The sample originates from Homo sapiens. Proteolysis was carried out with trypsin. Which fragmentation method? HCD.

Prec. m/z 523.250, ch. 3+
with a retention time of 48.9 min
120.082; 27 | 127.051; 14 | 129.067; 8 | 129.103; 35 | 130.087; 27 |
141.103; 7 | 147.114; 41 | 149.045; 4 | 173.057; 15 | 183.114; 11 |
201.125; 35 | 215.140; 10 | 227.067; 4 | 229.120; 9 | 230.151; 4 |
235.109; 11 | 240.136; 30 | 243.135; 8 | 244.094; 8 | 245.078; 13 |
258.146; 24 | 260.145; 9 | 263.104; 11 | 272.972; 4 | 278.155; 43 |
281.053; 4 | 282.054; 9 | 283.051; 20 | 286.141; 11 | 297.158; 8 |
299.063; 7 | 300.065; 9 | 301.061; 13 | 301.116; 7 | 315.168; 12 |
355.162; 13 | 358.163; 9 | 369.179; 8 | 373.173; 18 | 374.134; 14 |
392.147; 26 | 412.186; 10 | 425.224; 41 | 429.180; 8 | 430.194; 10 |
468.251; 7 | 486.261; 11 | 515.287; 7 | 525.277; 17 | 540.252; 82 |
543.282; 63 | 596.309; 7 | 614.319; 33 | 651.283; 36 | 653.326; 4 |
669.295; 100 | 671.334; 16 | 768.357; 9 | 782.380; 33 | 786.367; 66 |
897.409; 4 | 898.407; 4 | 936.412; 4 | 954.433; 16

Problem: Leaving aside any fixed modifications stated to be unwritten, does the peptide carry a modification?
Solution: Yes, it carries deamidation on N8.

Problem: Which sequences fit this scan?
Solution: KEDLGAGN[Deamidated]LEDFMK (confident)

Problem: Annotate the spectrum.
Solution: 120.082 [imm F] | 129.067 [internal GA] | 129.103 [y1-H2O] | 130.087 [y1-NH3] | 147.114 [y1] | 173.057 [internal GN[Deamidated]] | 201.125 [internal DL-CO] | 215.140 [internal LE-CO] | 227.067 [internal ED-H2O] | 229.120 [internal DL] | 230.151 [a2] | 235.109 [internal DF-CO] | 240.136 [b2-H2O] | 243.135 [internal LE] | 244.094 [internal AGN[Deamidated]] | 245.078 [internal ED] | 258.146 [b2] | 260.145 [y2-H2O] | 263.104 [internal DF] | 278.155 [y2] | 286.141 [internal DLG] | 301.116 [internal GAGN[Deamidated]] | 355.162 [b3-H2O] | 358.163 [internal EDL] | 373.173 [b3] | 374.134 [internal EDF-H2O] | 392.147 [internal EDF] | 425.224 [y3] | 468.251 [b4-H2O] | 486.261 [b4] | 515.287 [a5] | 540.252 [y4] | 543.282 [b5] | 596.309 [b6-H2O] | 614.319 [b6] | 651.283 [y5-H2O] | 653.326 [b7-H2O] | 669.295 [y5] | 671.334 [b7] | 768.357 [b8-H2O] | 782.380 [y6] | 786.367 [b8] | 897.409 [y7] | 936.412 [y8-H2O] | 954.433 [y8]

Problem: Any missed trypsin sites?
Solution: The peptide has 1, after K1.

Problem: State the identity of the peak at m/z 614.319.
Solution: m/z 614.319 is due to b6, that is, the first 6 residues (KEDLGA), charge 1+.

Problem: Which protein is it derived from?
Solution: GTPase IMAP family member 8 (GIMAP8, Q8ND71), residues 567 to 580.

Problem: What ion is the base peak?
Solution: The signal at m/z 669.295 is annotated y5: the last 5 residues (EDFMK), charge 1+.